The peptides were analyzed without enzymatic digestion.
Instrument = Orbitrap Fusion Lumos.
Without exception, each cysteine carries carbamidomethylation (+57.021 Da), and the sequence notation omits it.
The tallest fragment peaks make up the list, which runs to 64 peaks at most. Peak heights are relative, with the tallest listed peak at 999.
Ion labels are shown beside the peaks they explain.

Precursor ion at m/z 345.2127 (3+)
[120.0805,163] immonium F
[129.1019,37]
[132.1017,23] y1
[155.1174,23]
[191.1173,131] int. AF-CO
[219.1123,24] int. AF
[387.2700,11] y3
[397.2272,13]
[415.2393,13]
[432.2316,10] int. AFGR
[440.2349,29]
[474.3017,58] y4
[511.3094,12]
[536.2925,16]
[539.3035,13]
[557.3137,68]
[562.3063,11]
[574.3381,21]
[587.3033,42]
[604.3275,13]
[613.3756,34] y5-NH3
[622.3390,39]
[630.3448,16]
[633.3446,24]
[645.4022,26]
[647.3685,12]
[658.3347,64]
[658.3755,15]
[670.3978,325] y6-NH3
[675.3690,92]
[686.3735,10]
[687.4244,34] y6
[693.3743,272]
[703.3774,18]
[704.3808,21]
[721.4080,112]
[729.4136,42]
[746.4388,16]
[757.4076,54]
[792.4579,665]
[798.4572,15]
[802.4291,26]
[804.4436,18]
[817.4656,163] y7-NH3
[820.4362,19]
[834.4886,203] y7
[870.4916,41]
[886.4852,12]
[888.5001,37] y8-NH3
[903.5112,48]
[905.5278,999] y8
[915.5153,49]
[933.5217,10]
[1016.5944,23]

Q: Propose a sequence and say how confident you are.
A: KAFGRSRVL
Estimated probability: 0.99

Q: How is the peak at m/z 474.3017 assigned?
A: m/z 474.3017 corresponds to y4, i.e. the last 4 residues (SRVL), charge 1+.

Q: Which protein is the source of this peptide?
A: Zinc finger protein 141 (ZNF141, Q15928, Homo sapiens), residues 374 to 382.

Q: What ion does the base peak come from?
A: mz=905.5278; ion=y8; description=the last 8 residues (AFGRSRVL), charge 1+

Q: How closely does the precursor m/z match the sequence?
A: Error in ppm: -2.9 (calculated m/z 345.2137).